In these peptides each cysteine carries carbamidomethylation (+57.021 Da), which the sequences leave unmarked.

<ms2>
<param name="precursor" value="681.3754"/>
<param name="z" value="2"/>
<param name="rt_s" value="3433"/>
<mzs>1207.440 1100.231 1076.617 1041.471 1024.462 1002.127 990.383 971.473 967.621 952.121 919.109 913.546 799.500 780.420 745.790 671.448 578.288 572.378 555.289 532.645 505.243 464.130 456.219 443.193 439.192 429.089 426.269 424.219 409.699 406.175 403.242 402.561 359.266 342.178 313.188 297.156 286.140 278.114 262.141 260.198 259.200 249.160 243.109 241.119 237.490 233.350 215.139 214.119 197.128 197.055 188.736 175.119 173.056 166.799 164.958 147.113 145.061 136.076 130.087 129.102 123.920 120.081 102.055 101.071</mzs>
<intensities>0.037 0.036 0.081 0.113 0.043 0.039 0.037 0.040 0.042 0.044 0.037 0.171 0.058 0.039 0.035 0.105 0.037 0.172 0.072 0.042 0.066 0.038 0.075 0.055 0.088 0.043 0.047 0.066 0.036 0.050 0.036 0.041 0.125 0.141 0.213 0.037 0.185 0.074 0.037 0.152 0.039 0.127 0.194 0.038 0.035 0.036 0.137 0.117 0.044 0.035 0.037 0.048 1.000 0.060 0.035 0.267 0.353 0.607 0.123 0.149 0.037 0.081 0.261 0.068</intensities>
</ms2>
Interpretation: (+43.01)-EIYNQVNVVLK
Conf.: 99%
Modified residues: carbamylation on the N-terminus; Formula: C61H100N16O19; Calculated monoisotopic mass: 1360.7351 Da; Precursor mass error: +0.9 ppm; Matched intensity: 71%; Protein's organism: Homo sapiens
Ions assigned:
101.07: Imm-Q
102.06: Imm-E
129.10: y1-H2O
130.09: y1-NH3
136.08: Imm-Y
145.06: a1
147.11: y1
173.06: b1
214.12: VN internal
243.11: NQ internal
260.20: y2
278.11: YN internal
286.14: b2
313.19: VNV internal
342.18: NQV internal
359.27: y3
406.18: YNQ internal
426.27: NVVL internal
456.22: NQVN internal
505.24: YNQV internal
572.38: y5
671.45: y6
799.50: y7
913.55: y8
1076.62: y9

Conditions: The sample was prepared from Homo sapiens. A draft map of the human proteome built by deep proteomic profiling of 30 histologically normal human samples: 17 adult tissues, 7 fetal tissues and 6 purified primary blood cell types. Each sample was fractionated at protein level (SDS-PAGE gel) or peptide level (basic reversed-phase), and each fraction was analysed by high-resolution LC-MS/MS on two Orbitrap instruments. The sample: clinical group: histologically normal; time: adult; material: CD4+ T cells; extract: basic reversed-phase peptide fractionation; method: basic reversed-phase fractionation, LTQ Orbitrap Velos; fraction: 11. Peptides were generated by digestion with trypsin. Fragmentation was carried out by HCD.